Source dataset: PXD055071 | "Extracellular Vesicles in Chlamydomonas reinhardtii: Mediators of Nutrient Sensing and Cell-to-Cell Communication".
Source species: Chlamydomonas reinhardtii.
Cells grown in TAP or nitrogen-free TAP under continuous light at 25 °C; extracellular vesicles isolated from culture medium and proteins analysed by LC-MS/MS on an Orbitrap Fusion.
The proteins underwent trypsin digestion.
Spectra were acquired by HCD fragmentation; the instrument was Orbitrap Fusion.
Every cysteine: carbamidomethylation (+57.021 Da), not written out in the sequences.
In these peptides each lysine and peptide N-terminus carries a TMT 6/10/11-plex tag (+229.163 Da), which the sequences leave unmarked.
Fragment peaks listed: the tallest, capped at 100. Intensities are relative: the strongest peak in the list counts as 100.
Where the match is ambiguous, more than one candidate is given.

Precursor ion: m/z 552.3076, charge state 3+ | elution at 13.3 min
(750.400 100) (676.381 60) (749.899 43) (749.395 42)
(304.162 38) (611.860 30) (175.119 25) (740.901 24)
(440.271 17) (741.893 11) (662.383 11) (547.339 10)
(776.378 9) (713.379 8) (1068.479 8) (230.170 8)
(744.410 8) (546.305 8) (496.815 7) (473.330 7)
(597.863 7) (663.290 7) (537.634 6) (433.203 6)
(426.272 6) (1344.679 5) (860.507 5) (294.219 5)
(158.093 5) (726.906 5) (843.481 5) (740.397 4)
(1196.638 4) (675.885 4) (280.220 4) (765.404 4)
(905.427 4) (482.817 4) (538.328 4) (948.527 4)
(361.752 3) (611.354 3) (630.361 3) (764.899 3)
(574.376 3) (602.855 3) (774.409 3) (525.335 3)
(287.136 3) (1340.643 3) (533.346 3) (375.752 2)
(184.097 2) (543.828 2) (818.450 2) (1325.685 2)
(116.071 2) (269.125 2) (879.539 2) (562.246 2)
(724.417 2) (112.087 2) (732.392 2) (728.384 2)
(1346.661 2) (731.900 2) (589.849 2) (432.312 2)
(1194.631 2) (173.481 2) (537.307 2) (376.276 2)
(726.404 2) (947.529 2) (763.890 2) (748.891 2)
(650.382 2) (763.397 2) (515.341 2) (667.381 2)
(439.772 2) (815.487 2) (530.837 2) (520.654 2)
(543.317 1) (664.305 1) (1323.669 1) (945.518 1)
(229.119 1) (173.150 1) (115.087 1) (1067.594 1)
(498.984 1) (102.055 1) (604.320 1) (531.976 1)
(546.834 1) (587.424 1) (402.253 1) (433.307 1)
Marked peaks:
ion	m/z
y1 +R	175.119
y2 +E	304.162
y3 +E	433.203
y4 +E	562.246
y5 +T	663.290
y6 +L	776.378
y7 +E	905.427
y8 +Y	1068.479
b1 +K	587.424
b1^2	294.219
b2^2 +Y	375.752
b3 +E	879.539
b3^2	440.271
b4^2 +L	496.815
b5^2 +T	547.339
b6^2 +E	611.860
b7^2 +E	676.381
b8^2 +E	740.901
y1-NH3	158.093
y2-NH3	287.136
b5-H2O^2	538.328
b6-H2O^2	602.855
b7-H2O^2	667.381
b8-H2O^2	731.900
b8-NH3^2	732.392
prec-H2O^3	546.305
immonium E	102.055
immonium R-NH3	112.087
tag ion	230.170
Interpretation: KYELTEEER, probability 99%
Mods: only the fixed ones | Share of listed intensity explained: 43% | Bond coverage: 8 of 8 | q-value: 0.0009 | Protein: Intraflagellar transport protein 74 (IFT74, Q6RCE1) | Location: 330-338 | Observed mass: 1653.901 Da